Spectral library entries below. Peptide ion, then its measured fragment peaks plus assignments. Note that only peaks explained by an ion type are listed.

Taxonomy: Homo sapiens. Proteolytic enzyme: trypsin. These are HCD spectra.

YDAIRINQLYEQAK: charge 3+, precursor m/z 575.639
• 101.0712 : 23 immonium Q
• 102.0552 : 13 immonium E
• 129.1025 : 28 y1-H2O
• 130.0862 : 11 y1-NH3
• 136.0757 : 100 immonium Y
• 147.1129 : 23 y1
• 201.1229 : 5 y2-NH3
• 218.1497 : 13 y2
• 228.1340 : 4 int. IN
• 251.1031 : 17 a2
• 258.1089 : 3 int. EQ
• 277.1530 : 4 int. LY
• 279.0974 : 19 b2
• 293.1113 : 3 int. YE
• 329.1816 : 5 y3-NH3
• 346.2097 : 4 y3
• 475.2527 : 6 y4
• 638.3155 : 15 y5
• 688.3807 : 6 y11²⁺
• 723.9078 : 33 y12²⁺
• 751.3867 : 4 y6
• 781.4169 : 33 y13²⁺
• 846.4465 : 3 b7
• 974.4984 : 3 b8
Estimated probability: 99%

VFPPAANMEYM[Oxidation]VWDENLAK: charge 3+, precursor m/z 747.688
• 102.0557 : 17 immonium E
• 104.0535 : 11 immonium M
• 120.0812 : 78 immonium F
• 129.1027 : 18 y1-H2O
• 130.0867 : 14 y1-NH3
• 136.0760 : 100 immonium Y
• 147.1134 : 23 y1
• 159.0919 : 44 immonium W
• 200.1392 : 8 y2-H2O
• 201.1248 : 19 y2-NH3
• 218.1502 : 16 y2
• 219.1500 : 55 a2
• 247.1430 : 23 b2
• 266.1512 : 9 int. PPA
• 429.7055 : 9 y7-NH3²⁺
• 445.2778 : 9 y4
• 451.2321 : 20 int. PPAAN
• 574.3177 : 16 y5
• 582.2727 : 8 int. PPAANM
• 689.3451 : 43 y6
• 858.4039 : 8 y7-NH3
• 875.4222 : 85 y7
• 974.4920 : 39 y8
• 1120.5105 : 14 b10
• 1121.5040 : 18 b10 M+1
Estimated probability: 90%
Also possible: VFPPAANM[Oxidation]EYMVWDENLAK, probability 10%

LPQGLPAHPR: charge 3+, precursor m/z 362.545
• 141.1023 : 5 int. PA-CO
• 143.1179 : 13 int. GL-CO
• 158.0924 : 7 y1-NH3
• 169.0972 : 5 int. PA
• 171.1127 : 2 int. GL
• 175.1190 : 28 y1
• 183.1492 : 6 a2
• 186.0874 : 20 int. QG
• 198.1238 : 11 int. PQ-CO
• 205.1190 : 12 y3²⁺
• 211.1443 : 5 b2
• 226.1187 : 18 int. PQ
• 235.1192 : 3 int. HP
• 240.6376 : 3 y4²⁺
• 254.1600 : 2 y2-H2O
• 255.1454 : 13 y2-NH3
• 272.1718 : 78 y2
• 283.1401 : 24 int. PQG
• 289.1640 : 53 y5²⁺
• 299.1713 : 10 int. QGL
• 306.1563 : 9 int. PAH
• 324.8507 : 7 y9³⁺
• 368.2294 : 12 a4
• 379.1973 : 7 b4-NH3
• 392.2044 : 5 y3-NH3
• 396.2241 : 25 b4
• 409.2305 : 28 y3
• 429.7342 : 6 y8-NH3²⁺
• 463.2412 : 2 y4-NH3
• 480.2679 : 25 y4
• 509.3087 : 2 b5
• 560.2937 : 8 y5-NH3
• 564.3145 : 7 int. PQGLPA
• 577.3209 : 100 y5
• 690.4047 : 6 y6
• 747.4263 : 28 y7
• 858.4583 : 4 y8-NH3
• 875.4851 : 10 y8
Estimated probability: 99%

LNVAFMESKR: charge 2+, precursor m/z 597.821
• 102.0557 : 9 immonium E
• 104.0532 : 5 immonium M
• 120.0812 : 26 immonium F
• 175.1191 : 25 y1
• 186.1236 : 15 int. NV-CO
• 200.1396 : 9 a2
• 211.1068 : 12 b2-NH3
• 214.1185 : 10 int. NV
• 228.1344 : 100 b2
• 327.2023 : 25 b3
• 399.2024 : 3 y6²⁺
• 434.7245 : 6 y7²⁺
• 484.2548 : 19 y8²⁺
• 519.2878 : 9 y4
• 541.2762 : 15 y9²⁺
• 588.8176 : 8 precursor-H2O²⁺
• 650.3292 : 25 y5
• 797.3978 : 49 y6
• 868.4336 : 74 y7
• 967.5057 : 32 y8
Estimated probability: 99%

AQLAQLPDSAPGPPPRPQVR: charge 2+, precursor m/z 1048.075
• 175.1188 : 18 y1
• 183.0760 : 3 b2-NH3
• 200.1028 : 22 b2
• 242.1500 : 2 int. QL
• 296.1605 : 2 b3-NH3
• 313.1866 : 31 b3
• 384.2232 : 12 b4
• 426.2697 : 4 int. LAQL
• 495.2532 : 3 b5-NH3
• 499.2986 : 10 y4
• 512.2823 : 11 b5
• 542.3054 : 5 y10-NH3²⁺
• 550.8193 : 11 y10²⁺
• 586.3392 : 3 y11²⁺
• 597.3726 : 3 a6
• 608.3380 : 3 b6-NH3
• 625.3655 : 10 b6
• 629.8536 : 100 y12²⁺
• 727.3729 : 2 y14-NH3²⁺
• 735.8942 : 9 y14²⁺
• 792.4357 : 4 y15²⁺
• 832.4761 : 4 y7-NH3
• 856.4606 : 3 y16²⁺
• 946.5556 : 4 y8
• 948.5234 : 3 y18²⁺
Estimated probability: 99%